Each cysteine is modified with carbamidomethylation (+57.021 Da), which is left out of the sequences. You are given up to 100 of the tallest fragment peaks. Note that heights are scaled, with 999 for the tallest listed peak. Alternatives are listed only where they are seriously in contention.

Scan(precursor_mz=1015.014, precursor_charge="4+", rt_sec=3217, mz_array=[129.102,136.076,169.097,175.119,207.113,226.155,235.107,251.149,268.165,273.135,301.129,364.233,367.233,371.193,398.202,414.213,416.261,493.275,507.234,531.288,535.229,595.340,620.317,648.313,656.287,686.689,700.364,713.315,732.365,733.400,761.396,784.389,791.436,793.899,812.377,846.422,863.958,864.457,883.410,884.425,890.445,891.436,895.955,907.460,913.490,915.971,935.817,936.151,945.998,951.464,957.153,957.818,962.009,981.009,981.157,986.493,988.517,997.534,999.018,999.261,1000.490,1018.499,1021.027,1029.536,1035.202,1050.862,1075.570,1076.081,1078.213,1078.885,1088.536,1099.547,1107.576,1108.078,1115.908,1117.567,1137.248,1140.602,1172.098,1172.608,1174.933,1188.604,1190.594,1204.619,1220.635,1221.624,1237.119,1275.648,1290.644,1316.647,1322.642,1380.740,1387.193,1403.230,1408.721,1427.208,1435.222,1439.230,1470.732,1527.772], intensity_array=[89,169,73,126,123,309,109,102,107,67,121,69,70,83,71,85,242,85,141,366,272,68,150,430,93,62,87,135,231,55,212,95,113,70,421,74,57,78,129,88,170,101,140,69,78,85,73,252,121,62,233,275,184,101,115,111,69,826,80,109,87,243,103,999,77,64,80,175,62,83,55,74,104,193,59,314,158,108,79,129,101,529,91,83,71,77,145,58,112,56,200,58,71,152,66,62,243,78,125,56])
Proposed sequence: AYYHLLEQVAPKGDEEGVPAVVIDM(ox)SGLREKDDIQR
Confidence in the match: 0.99
Modifications: oxidation on M25; Theoretical neutral mass: 4056.0262 Da; Bond coverage: 20 of 35; Observed mass: 4056.027 Da
Ion assignments: 136.076 is imm Y, 169.097 is AP internal, 175.119 is y1, 207.113 is a2, 226.155 is PK internal, 235.107 is b2, 251.149 is HL internal, 268.165 is VAP internal, 273.135 is YH-CO internal, 301.129 is YH internal, 364.233 is HLL internal, 367.233 is VPAV internal, 371.193 is LEQ internal, 398.202 is PKGD internal, 414.213 is YHL internal, 416.261 is y3, 493.275 is HLLE internal, 507.234 is a4, 531.288 is y4, 535.229 is b4, 620.317 is a5, 648.313 is b5, 656.287 is PKGDEE internal, 686.689 is y18^3, 700.364 is y12-CH4SO^2, 732.365 is y12^2, 733.400 is a6, 761.396 is b6, 846.422 is y14^2, 863.958 is y15-CH4SO^2, 864.457 is y15-CH4SO^2 isotope, 890.445 is b7, 895.955 is y15^2, 957.153 is y26^3, 981.009 is y17^2, 997.534 is y18-CH4SO^2, 999.018 is precursor-CH4SO^4, 999.261 is precursor-CH4SO^4 isotope, 1000.490 is b18^2, 1018.499 is b8, 1021.027 is y18-NH3^2, 1029.536 is y18^2, 1099.547 is y30^3, 1107.576 is y20^2, 1108.078 is y20^2 isotope, 1117.567 is b9, 1137.248 is y31^3, 1172.098 is y21^2, 1172.608 is y21^2 isotope, 1174.933 is y32^3, 1188.604 is b10, 1220.635 is y33^3, 1290.644 is y24-CH4SO^2, 1322.642 is y24^2, 1403.230 is y26-CH4SO^2, 1435.222 is y26^2, 1470.732 is y27^2

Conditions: Species of origin: Homo sapiens. Conditions of this sample: clinical group: histologically normal; time: adult; material: natural killer cells; extract: basic reversed-phase peptide fractionation; method: basic reversed-phase fractionation, LTQ Orbitrap Elite; fraction: 19. enzyme=trypsin. Fragmentation by HCD.